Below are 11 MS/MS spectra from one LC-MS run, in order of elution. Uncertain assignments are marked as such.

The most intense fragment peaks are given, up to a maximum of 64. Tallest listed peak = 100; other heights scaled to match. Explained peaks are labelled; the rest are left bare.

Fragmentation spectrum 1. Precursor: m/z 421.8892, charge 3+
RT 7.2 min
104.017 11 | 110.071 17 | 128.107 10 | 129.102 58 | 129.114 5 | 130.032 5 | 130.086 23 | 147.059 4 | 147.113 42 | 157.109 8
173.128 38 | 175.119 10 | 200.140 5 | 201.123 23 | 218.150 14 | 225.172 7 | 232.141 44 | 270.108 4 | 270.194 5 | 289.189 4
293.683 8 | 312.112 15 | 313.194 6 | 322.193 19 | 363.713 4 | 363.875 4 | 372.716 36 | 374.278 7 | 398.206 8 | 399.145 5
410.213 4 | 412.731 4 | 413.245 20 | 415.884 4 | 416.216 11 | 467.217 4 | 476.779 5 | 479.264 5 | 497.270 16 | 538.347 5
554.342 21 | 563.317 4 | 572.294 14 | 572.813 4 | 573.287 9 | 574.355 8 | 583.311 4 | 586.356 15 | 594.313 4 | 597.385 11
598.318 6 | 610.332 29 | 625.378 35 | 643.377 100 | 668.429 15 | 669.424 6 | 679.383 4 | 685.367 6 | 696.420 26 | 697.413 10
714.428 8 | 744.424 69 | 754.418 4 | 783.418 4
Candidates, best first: no confident match

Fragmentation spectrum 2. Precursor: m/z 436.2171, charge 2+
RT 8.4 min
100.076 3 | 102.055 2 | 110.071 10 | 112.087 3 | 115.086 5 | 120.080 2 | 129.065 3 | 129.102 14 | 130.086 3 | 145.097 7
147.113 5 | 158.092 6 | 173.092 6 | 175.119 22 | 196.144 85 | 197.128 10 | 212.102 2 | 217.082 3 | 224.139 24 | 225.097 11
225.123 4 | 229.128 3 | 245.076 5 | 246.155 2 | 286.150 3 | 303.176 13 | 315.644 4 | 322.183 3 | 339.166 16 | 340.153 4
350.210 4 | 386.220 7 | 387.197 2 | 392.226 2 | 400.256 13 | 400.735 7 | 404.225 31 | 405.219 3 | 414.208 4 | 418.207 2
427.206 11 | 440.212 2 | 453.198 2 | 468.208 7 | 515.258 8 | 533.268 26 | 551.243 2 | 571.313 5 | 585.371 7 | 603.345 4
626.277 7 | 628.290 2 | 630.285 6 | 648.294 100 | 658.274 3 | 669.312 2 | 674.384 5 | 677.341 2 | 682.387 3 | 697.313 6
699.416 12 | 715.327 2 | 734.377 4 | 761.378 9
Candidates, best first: no confident match

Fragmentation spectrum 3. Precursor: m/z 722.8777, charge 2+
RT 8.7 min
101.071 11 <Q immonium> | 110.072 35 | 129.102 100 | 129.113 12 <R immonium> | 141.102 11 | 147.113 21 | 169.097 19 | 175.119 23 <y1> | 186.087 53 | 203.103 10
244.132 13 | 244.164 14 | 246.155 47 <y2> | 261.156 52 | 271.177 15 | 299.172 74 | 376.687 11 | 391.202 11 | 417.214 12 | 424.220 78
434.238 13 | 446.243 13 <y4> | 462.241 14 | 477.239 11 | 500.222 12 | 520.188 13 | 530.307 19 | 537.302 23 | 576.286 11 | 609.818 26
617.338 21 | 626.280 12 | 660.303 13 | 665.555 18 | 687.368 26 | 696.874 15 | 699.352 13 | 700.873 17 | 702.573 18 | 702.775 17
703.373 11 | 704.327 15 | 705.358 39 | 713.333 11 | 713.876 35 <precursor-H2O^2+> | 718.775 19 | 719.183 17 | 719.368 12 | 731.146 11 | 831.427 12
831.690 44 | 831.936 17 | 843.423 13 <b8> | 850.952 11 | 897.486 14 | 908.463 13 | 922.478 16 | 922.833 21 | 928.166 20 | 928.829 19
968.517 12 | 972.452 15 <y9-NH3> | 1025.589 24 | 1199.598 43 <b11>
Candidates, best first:
1) LITQENSGRAEAR [unlikely, 30%]

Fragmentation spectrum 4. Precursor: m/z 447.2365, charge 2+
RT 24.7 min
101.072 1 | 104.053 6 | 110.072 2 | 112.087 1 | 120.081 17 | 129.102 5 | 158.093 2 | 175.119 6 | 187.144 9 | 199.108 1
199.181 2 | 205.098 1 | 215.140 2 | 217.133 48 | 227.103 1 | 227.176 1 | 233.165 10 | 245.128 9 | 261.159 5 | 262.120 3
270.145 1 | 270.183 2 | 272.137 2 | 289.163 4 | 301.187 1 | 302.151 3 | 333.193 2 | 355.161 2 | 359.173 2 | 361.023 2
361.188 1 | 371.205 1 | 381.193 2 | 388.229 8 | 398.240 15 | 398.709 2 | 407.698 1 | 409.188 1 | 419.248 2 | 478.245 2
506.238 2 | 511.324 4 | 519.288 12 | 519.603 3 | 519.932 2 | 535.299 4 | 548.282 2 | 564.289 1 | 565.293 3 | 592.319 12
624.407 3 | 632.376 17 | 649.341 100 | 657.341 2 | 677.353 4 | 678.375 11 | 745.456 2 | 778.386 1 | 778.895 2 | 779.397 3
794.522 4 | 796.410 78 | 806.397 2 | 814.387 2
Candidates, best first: none found

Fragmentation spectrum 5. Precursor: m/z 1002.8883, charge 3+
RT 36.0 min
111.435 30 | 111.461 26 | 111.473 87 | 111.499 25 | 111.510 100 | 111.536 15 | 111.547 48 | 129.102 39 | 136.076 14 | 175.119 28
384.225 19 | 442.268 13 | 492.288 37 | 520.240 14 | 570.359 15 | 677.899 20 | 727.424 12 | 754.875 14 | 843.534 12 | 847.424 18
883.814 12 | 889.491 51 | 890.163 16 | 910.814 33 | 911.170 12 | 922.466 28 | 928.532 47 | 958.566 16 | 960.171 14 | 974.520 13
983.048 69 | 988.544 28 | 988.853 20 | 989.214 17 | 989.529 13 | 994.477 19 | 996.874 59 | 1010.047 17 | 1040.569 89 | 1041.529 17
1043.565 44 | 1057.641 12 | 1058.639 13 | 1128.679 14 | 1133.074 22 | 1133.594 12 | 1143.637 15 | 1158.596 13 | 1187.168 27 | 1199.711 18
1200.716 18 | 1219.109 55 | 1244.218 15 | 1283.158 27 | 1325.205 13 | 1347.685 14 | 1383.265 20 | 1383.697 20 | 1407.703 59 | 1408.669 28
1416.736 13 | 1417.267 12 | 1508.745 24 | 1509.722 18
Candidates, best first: unidentified

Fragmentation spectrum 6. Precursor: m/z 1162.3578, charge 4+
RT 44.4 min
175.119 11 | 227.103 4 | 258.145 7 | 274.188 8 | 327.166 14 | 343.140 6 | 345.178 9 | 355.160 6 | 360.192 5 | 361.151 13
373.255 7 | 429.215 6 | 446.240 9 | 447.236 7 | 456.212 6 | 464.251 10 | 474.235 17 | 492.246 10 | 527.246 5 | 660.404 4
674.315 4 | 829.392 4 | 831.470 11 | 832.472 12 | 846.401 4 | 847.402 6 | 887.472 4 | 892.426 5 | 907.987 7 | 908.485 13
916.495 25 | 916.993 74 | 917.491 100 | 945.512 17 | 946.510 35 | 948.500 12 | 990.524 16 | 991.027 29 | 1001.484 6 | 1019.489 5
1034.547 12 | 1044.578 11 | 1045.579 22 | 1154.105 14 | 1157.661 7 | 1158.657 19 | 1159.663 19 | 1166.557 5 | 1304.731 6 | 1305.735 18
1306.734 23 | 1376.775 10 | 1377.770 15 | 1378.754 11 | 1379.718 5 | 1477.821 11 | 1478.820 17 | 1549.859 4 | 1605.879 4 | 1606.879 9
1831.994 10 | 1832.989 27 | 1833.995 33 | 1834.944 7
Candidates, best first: no reliable match
Part of the spectrum fits: SGISFPEGATAFLVNGNSSLVVR, 2+, precursor 1161.61. Ions: y1 175.119, b3 258.145, y2 274.188, b4 345.178, y3 373.255, b5 492.246, y6 660.404, y8 831.470, b9 846.401, y9 945.512, y10 1044.578, y11 1157.661, y12 1304.731

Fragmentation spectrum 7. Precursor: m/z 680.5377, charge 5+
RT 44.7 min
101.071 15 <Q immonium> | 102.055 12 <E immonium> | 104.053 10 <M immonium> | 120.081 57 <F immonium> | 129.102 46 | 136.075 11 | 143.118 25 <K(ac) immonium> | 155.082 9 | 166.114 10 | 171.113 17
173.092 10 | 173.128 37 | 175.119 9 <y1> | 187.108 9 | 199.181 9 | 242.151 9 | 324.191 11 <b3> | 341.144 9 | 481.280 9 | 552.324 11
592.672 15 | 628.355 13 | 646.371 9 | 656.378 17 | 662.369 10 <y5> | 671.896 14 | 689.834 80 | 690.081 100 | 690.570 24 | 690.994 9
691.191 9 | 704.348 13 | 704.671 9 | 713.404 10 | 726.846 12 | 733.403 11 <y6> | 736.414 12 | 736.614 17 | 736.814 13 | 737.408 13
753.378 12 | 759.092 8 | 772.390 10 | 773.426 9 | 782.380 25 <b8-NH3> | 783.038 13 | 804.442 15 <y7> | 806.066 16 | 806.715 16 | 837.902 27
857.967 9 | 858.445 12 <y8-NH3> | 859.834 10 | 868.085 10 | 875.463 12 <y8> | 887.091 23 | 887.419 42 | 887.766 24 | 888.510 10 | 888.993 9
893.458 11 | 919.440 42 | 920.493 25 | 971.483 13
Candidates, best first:
1) (pyro)-QLVSSFPGGEAAFMTTMREK(ac)MQAAAAVMKER [possible, 45%]

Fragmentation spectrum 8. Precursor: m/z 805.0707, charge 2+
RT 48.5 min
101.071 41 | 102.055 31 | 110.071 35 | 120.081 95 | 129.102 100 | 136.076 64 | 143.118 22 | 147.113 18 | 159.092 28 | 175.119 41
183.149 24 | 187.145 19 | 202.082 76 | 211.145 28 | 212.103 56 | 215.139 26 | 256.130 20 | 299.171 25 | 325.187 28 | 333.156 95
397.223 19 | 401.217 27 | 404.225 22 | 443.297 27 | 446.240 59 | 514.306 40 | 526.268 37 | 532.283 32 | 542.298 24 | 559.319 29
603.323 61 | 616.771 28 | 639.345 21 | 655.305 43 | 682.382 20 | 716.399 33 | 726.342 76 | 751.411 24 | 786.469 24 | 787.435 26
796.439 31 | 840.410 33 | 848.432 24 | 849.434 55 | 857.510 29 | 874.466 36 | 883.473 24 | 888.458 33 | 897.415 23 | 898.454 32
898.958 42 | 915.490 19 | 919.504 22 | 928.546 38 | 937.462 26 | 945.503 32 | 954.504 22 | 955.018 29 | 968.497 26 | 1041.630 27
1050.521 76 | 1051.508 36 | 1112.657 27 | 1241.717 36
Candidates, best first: no peptide assigned

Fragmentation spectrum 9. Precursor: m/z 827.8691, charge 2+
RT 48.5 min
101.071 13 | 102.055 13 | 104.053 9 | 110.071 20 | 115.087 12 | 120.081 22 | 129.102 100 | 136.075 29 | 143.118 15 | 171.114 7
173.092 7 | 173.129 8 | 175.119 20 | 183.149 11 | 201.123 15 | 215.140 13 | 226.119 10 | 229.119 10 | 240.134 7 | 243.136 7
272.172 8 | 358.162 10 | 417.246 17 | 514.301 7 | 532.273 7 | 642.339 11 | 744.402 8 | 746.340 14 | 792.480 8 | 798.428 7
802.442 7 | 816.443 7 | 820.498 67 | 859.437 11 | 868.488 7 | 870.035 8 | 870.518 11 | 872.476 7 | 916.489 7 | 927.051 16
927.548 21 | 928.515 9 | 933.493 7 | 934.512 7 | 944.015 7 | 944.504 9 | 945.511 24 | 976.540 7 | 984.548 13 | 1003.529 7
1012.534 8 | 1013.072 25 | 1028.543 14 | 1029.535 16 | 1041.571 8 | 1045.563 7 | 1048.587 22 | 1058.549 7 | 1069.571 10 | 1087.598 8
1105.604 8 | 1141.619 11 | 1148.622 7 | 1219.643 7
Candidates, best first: no confident match

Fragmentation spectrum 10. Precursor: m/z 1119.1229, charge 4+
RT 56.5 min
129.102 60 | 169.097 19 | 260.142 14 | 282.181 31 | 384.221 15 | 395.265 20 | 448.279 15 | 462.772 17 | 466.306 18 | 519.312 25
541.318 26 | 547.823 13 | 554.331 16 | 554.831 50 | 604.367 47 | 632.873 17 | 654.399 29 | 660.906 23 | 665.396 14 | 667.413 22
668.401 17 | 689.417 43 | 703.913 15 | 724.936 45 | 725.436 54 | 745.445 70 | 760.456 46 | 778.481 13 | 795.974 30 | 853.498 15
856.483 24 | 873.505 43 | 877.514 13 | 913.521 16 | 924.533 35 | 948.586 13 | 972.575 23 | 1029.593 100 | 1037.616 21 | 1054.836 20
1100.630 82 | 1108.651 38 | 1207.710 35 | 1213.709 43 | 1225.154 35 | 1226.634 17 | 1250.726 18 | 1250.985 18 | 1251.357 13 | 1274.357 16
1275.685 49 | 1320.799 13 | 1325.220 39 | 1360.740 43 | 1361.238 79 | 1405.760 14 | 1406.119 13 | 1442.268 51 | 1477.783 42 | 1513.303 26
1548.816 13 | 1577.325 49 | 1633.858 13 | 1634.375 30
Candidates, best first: no reliable match

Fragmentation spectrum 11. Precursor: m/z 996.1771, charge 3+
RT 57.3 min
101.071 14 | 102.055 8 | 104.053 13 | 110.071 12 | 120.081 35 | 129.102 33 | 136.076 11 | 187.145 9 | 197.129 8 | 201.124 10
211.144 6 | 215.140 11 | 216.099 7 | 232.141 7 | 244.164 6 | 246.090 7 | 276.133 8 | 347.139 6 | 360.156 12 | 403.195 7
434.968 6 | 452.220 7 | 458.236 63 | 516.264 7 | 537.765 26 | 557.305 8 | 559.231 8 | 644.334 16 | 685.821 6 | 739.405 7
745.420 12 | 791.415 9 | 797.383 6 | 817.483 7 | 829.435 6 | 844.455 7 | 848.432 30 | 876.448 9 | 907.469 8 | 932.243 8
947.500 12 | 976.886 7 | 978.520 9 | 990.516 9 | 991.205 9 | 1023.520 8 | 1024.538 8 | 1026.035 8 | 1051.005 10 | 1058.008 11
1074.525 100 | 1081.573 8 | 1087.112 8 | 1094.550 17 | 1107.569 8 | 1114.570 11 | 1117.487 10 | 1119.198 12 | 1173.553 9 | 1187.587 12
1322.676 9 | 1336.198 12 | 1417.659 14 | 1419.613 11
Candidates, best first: none found
Part of the spectrum fits: FAGKIEVDYAFQSLDDLPEGFSVPEGR, 3+, precursor 996.15. Ions: y2 232.141, b3 276.133, y4 458.236, y5 557.305, y6 644.334, b7 745.420, y8 848.432, b9 1023.520, y10 1074.525, b10 1094.550, y13 1417.659

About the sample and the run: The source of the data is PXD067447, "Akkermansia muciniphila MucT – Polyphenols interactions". Sample source (organism): Akkermansia muciniphila ATCC BAA-835. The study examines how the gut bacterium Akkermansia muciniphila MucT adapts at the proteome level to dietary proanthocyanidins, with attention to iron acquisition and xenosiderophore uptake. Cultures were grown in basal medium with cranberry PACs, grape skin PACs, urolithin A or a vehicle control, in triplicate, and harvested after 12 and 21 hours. Experimental condition: strain: MucT (ATCC BAA-835); material: cells; medium: basal medium; treatment: vehicle control; time: 12 h. Protein digestion was performed with trypsin. Instrument: Orbitrap Exploris 480; fragmentation: HCD.